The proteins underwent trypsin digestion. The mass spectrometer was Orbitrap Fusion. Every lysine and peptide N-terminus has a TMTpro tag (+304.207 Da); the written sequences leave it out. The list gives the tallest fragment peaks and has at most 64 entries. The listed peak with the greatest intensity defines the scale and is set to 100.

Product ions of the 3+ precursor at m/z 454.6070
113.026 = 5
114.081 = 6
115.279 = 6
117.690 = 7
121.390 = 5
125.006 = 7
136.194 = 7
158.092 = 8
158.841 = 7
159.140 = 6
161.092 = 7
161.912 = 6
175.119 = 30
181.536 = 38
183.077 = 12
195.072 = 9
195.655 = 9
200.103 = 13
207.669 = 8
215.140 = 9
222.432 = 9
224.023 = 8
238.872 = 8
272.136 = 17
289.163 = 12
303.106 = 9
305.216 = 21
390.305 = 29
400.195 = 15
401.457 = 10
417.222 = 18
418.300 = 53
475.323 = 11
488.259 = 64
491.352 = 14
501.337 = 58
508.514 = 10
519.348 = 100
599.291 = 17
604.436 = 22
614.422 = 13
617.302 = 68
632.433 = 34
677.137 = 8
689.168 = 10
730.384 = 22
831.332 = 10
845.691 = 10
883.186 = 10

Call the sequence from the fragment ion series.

The precursor, m/z 454.6070 with charge state 3+, has neutral mass 1360.799 Da.

y series, read from the C-terminus, starting from water plus a proton (19.018):
y1 175.119: +156.101 = R
y2 289.163: +114.044 = N
y3 417.222: +128.059 = Q
y4 488.259: +71.037 = A
y5 617.302: +129.043 = E
y6 730.384: +113.082 = L/I
From the final y ion to the full peptide (MH+): 631.42 = a gap of unknown composition

b-ion series, N-terminus onward, starting at 1.007 (a proton):
b1 418.300: +417.293 = L/I with the terminal +304.21
b2 519.348: +101.048 = T
b3 632.433: +113.085 = L/I

matched_peptide = ITLLEAQNR; calculated_mass = 1360.800 Da. Note that the steps do not separate L from I.

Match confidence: 99%
Peak identities:
- y1, 175.119
- y2, 289.163
- y3, 417.222
- y4, 488.259
- y5, 617.302
- y6, 730.384
- b1, 418.300
- b2, 519.348
- b3, 632.433
- y1-NH3, 158.092
- y2-NH3, 272.136
- y3-NH3, 400.195
- y5-H2O, 599.291
- b2-H2O, 501.337
- b3-H2O, 614.422
- a1, 390.305
- a2, 491.352
- a3, 604.436
- internal-AQ, 200.103
- internal-TL, 215.140
- whole tag, 305.216